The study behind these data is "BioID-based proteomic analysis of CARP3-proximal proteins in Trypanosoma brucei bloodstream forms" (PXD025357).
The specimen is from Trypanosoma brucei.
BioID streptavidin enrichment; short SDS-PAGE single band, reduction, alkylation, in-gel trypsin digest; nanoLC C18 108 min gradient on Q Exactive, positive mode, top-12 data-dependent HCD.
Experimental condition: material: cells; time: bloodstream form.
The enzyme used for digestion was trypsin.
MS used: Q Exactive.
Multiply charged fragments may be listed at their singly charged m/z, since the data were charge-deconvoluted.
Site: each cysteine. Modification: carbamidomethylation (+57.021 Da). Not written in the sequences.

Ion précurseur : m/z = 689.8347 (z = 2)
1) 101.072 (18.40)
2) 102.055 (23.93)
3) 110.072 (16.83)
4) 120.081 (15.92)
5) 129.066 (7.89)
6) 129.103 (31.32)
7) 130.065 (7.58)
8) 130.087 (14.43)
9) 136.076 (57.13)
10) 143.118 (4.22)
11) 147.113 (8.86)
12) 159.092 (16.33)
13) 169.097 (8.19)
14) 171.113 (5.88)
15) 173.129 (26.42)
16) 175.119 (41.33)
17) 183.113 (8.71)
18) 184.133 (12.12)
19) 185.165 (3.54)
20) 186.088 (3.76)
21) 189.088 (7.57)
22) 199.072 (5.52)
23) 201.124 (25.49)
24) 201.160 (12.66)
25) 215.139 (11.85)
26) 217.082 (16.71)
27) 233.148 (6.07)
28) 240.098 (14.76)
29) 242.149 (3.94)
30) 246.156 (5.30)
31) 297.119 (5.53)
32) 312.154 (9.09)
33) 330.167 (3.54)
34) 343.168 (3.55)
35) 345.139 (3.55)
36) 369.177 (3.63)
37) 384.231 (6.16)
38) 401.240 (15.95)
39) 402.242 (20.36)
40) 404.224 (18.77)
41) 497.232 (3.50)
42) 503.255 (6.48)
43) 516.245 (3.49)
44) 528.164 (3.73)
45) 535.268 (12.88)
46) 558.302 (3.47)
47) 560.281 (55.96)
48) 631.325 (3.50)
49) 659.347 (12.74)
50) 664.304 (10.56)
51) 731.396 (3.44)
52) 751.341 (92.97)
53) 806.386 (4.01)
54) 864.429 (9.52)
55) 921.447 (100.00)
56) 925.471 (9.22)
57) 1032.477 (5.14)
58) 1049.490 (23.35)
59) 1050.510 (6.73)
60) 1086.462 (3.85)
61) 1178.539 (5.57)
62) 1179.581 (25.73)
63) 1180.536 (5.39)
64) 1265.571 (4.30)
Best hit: LSEQGLSEMTQR
Chance of being right: 99%
Could also be: nothing close
Calculated monoisotopic mass: 1377.6558 Da | Mass error: -0.7 ppm | Matched intensity: 52% | Backbone bonds with an ion: 10 of 11 | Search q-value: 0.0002 | Source protein: Flagellar attachment zone protein 1 (FAZ1, Q585H6) | Location: 754-765 | Measured neutral mass: 1377.655 Da | Order not shown by the fragments: T10-Q11
Fragment assignments: 101.072 -> imm(Q); 102.055 -> imm(E); 143.118 -> int(GL-28); 171.113 -> int(GL); 173.129 -> a2; 175.119 -> y1; 183.113 -> b2-18; 186.088 -> int(QG); 189.088 -> int(SE-28); 199.072 -> int(SE-18); 201.124 -> b2; 217.082 -> int(SE); 312.154 -> b3-18; 330.167 -> b3; 345.139 -> int(SEQ); 404.224 -> y3; 497.232 -> b5-18; 516.245 -> y9-18^2+; 535.268 -> y4; 664.304 -> y5; 751.341 -> y6; 864.429 -> y7; 921.447 -> y8; 1032.477 -> y9-17; 1049.490 -> y9; 1178.539 -> y10; 1265.571 -> y11